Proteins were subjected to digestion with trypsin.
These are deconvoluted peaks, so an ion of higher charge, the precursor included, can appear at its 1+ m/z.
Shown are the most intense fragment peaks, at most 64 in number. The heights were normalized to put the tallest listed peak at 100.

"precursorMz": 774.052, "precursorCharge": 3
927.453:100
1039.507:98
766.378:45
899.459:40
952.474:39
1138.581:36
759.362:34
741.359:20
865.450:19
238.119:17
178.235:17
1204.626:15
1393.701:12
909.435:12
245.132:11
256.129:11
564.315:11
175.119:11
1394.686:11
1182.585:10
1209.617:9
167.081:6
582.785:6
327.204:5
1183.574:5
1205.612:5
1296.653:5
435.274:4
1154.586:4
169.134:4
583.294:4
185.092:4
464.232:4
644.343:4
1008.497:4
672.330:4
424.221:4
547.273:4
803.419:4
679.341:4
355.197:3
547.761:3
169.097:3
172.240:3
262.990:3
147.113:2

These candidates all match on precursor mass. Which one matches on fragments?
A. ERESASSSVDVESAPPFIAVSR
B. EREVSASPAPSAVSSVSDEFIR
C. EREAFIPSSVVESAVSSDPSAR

Chosen: B (EREVSASPAPSAVSSVSDEFIR). Ion matches (b and y): 1 for A, 17 for B and 1 for C.

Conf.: 0.99
Ions assigned: 175.119: y(1); 435.274: y(3); 564.315: y(4); 679.341: y(5); 766.378: y(6); 865.450: y(7); 952.474: y(8); 1039.507: y(9); 1138.581: y(10); 1209.617: y(11); 1296.653: y(12); 1393.701: y(13); 672.330: b(6); 759.362: b(7); 927.453: b(9); 464.232: b(9)^2+; 1182.585: b(12); 424.221: y(7)-H2O^2+; 583.294: b(5)-H2O; 741.359: b(7)-H2O; 909.435: b(9)-H2O; 547.273: b(11)-H2O^2+; 547.761: b(11)-NH3^2+; 582.785: b(12)-H2O^2+; 644.343: a(6); 899.459: a(9); 1154.586: a(12); 167.081: internal SP-H2O; 169.097: internal PA; 185.092: internal SP; 238.119: internal ASP-H2O; 256.129: internal ASP; 355.197: internal PSAV